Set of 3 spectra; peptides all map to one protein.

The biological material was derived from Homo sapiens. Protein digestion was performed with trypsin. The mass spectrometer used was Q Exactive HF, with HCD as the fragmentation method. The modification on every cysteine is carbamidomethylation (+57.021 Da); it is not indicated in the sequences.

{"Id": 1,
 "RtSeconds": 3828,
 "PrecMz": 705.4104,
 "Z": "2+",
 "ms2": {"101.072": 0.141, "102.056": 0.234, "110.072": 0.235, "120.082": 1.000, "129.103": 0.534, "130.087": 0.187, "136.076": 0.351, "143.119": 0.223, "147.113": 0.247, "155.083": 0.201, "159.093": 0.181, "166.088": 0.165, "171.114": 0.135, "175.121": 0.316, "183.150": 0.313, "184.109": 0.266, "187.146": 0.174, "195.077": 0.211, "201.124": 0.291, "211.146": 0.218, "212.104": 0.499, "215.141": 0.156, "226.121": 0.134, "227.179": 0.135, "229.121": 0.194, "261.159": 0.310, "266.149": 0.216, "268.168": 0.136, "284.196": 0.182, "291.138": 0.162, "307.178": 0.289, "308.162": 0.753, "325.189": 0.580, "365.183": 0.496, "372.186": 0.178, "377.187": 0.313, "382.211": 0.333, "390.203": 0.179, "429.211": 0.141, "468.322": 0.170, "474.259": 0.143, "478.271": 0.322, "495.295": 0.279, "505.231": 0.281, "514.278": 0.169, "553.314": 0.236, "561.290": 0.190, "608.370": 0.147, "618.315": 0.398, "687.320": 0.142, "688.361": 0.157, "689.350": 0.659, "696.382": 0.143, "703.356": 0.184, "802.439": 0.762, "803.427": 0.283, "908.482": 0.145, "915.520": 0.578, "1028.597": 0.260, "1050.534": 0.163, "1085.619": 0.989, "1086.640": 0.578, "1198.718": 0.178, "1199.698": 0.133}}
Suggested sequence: NPLGLIIALDENK
Posterior probability: 99%
Annotated peaks: 102.06 [Imm-E] | 129.10 [y1-H2O+] | 130.09 [y1-NH3+] | 143.12 [int(LG-CO)] | 147.11 [y1+] | 171.11 [int(LG)] | 183.15 [int(PL-CO)] | 184.11 [a2+] | 195.08 [b2-NH3+] | 201.12 [int(LD-CO)] | 211.15 [int(PL)] | 212.10 [b2+] | 227.18 [int(LI)] | 229.12 [int(LD)] | 261.16 [y2+] | 268.17 [int(PLG)] | 307.18 [b3-H2O+] | 308.16 [b3-NH3+] | 325.19 [b3+] | 365.18 [b4-NH3+] | 372.19 [y3-H2O+] | 382.21 [b4+] | 390.20 [y3+] | 478.27 [b5-NH3+] | 495.30 [b5+] | 505.23 [y4+] | 608.37 [b6+] | 618.32 [y5+] | 689.35 [y6+] | 802.44 [y7+] | 915.52 [y8+] | 1028.60 [y9+] | 1085.62 [y10+] | 1198.72 [y11+]

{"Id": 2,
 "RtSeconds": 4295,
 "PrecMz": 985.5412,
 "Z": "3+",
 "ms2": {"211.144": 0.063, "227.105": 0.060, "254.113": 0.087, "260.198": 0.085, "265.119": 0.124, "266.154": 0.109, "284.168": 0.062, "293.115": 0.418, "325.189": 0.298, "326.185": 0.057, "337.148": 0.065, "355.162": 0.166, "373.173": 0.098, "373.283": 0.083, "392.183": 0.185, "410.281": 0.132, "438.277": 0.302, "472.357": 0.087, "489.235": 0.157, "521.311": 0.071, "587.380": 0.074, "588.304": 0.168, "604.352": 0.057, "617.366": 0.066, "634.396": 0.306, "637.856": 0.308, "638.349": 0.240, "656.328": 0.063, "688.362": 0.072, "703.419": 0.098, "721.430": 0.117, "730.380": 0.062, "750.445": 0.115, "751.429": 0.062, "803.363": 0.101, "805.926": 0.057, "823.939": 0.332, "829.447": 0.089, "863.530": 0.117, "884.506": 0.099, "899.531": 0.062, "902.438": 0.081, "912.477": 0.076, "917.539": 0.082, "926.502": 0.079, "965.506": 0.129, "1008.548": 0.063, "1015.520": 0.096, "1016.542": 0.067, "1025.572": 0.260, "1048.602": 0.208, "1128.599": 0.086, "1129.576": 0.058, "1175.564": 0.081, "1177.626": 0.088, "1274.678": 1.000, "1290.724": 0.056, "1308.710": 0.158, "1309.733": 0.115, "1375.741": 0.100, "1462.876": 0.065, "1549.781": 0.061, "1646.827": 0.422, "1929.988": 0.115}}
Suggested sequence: YEVPVPLNIPSVPSSTPEGQLYDVLIK
Posterior probability: 99%
Annotated peaks: 211.14 [int(PL)] | 227.11 [int(PE)] | 260.20 [y2+] | 265.12 [a2+] | 293.12 [b2+] | 325.19 [int(PLN)] | 373.17 [int(PSST)] | 373.28 [y3+] | 392.18 [b3+] | 472.36 [y4+] | 489.24 [b4+] | 521.31 [int(PVPLN)] | 587.38 [y5+] | 588.30 [b5+] | 634.40 [int(PVPLNI)] | 637.86 [y11++] | 750.45 [y6+] | 823.94 [y15++] | 863.53 [y7+] | 912.48 [b8+] | 965.51 [y18++] | 1008.55 [b9-NH3+] | 1025.57 [b9+] | 1048.60 [y9+] | 1177.63 [y10+] | 1274.68 [y11+] | 1290.72 [b12-H2O+] | 1308.71 [b12+] | 1375.74 [y12+] | 1549.78 [y14+] | 1929.99 [y18+]

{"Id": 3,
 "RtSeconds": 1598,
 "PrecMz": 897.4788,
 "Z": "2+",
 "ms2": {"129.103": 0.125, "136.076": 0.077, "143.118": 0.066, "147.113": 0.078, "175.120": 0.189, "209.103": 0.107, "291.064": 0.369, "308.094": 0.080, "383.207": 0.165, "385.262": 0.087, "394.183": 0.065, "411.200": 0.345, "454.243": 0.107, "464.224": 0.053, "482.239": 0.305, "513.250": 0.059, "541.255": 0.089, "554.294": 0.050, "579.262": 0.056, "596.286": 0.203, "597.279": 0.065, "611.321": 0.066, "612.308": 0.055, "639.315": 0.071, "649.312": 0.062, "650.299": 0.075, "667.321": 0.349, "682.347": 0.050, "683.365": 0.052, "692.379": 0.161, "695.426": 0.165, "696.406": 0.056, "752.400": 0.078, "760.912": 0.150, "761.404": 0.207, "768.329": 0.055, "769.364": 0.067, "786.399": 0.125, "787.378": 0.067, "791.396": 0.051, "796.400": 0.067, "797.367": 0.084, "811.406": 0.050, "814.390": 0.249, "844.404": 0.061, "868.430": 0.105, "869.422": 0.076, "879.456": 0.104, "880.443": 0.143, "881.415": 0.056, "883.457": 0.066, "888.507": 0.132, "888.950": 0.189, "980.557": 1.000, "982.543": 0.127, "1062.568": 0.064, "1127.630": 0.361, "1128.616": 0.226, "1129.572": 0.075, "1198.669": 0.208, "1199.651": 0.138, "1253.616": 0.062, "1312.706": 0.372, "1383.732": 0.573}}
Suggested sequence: SSVHANAFPSTPVNPLR
Posterior probability: 99%
Annotated peaks: 175.12 [y1+] | 209.10 [int(HA)] | 383.21 [a4+] | 385.26 [y3+] | 394.18 [int(HANA)] | 411.20 [b4+] | 454.24 [a5+] | 464.22 [b5-H2O+] | 482.24 [b5+] | 541.26 [b11-H2O++] | 579.26 [b6-NH3+] | 596.29 [b6+] | 639.32 [b13-H2O++] | 649.31 [b7-H2O+] | 650.30 [b7-NH3+] | 667.32 [b7+] | 683.37 [y13-H2O++] | 692.38 [y13++] | 695.43 [y6+] | 752.40 [y14-NH3++] | 760.91 [y14++] | 786.40 [a8+] | 797.37 [b8-NH3+] | 814.39 [b8+] | 888.95 [parent-NH3++] | 980.56 [y9+] | 1127.63 [y10+] | 1198.67 [y11+] | 1312.71 [y12+] | 1383.73 [y13+]

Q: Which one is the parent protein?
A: Maltase-glucoamylase (MGAM, O43451).